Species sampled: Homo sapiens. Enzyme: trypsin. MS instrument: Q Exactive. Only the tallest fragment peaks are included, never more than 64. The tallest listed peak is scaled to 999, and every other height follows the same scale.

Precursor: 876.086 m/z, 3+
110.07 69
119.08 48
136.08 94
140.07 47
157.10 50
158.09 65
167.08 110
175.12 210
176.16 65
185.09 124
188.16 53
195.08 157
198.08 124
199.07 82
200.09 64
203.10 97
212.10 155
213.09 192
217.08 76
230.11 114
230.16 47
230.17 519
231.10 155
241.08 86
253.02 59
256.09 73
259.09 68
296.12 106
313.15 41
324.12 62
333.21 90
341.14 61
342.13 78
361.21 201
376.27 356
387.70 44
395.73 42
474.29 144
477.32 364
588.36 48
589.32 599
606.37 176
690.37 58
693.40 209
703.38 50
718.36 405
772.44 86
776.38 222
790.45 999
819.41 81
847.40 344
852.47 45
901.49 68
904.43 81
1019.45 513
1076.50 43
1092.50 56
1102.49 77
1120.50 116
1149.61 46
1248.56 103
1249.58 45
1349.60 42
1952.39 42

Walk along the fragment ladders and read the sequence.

Given a precursor m/z of 876.086 and a charge of 3+, the neutral mass equals 2625.236 Da.

y-ion ladder, read starting at the C-terminus, from H2O plus a proton (19.018):
y1 376.27: +357.25 = K(+229.16)
y2 477.32: +101.05 = T
y3 606.37: +129.05 = E
y4 693.40: +87.03 = S
y5 790.45: +97.05 = P
Last y -> MH+ (whole peptide): 1835.79 = a gap of unknown composition

b series read N-terminus first; origin at a proton (1.007):
b1 361.21: +360.20 = M with the terminal +229.16
b2 474.29: +113.08 = L/I
b3 589.32: +115.03 = D
b4 718.36: +129.04 = E
b5 847.40: +129.04 = E
b6 904.43: +57.03 = G
b7 1019.45: +115.02 = D
b8 1120.50: +101.05 = T
b9 1248.56: +128.06 = Q
b10 1349.60: +101.04 = T

Across the two ladders, b 1349.60 to the complement of y 790.45: 487.20 = a gap of unknown composition

Result: (+229.16)-MLDEEGDTQT{487.20}PSETK(+229.16), incomplete where a mass is shown. L is written for L/I.

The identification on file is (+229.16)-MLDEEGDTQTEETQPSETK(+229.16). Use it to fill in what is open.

EETQ accounts for the 487.20 gap (calc. 487.191).
The peptide's calculated mass is 2625.237 Da.

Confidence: firm
Labelled peaks: y5 790.45, b3 589.32, intact tag 230.17, b7 1019.45, b4 718.36, y2 477.32, y1 376.27, b5 847.40, y4 693.40, b1 361.21, int. TE-H2O 213.09, y3 606.37, int. TQ-H2O 212.10, int. TE 231.10, b2 474.29, int. PS 185.09, b8 1120.50, int. TQ 230.11, int. PS-H2O 167.08, b9 1248.56, int. TE-CO 203.10, a1 333.21, y5-H2O 772.44, int. EE-H2O 241.08, int. DT-H2O 199.07, b6 904.43, a5 819.41, b8-H2O 1102.49, int. DT 217.08, int. EE 259.09, a4 690.37, a8 1092.50, int. PS-CO 157.10, y3-H2O 588.36, y2-H2O++ 230.16, b10 1349.60, y5++ 395.73, int. QPS 313.15